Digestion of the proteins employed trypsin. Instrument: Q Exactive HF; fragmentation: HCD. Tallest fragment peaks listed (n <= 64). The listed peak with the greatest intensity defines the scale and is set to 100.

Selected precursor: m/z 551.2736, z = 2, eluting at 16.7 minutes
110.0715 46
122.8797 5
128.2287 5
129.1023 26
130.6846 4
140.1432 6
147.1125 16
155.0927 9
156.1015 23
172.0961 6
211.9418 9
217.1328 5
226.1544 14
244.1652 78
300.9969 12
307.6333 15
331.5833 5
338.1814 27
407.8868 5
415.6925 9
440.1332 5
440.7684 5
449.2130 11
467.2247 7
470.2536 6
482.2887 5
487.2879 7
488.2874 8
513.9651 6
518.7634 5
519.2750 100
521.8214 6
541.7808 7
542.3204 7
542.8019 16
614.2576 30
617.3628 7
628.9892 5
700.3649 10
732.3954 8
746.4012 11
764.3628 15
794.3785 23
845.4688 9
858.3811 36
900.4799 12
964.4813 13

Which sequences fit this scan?
HK(lac)EM(ox)PFPK
Conf.: 0.90

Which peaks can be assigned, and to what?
[(147.1125, "y1+"), (244.1652, "y2+"), (488.2874, "y4+"), (764.3628, "y6+"), (964.4813, "y7+"), (338.1814, "b2+"), (467.2247, "b3+"), (614.2576, "b4+"), (307.6333, "b4++"), (858.3811, "b6+"), (129.1023, "y1-H2O+"), (226.1544, "y2-H2O+"), (700.3649, "y6-CH4SO+"), (900.4799, "y7-CH4SO+"), (449.2130, "b3-H2O+"), (794.3785, "b6-CH4SO+"), (519.2750, "parent-CH4SO++"), (110.0715, "imm. H")]

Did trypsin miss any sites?
Count: 0.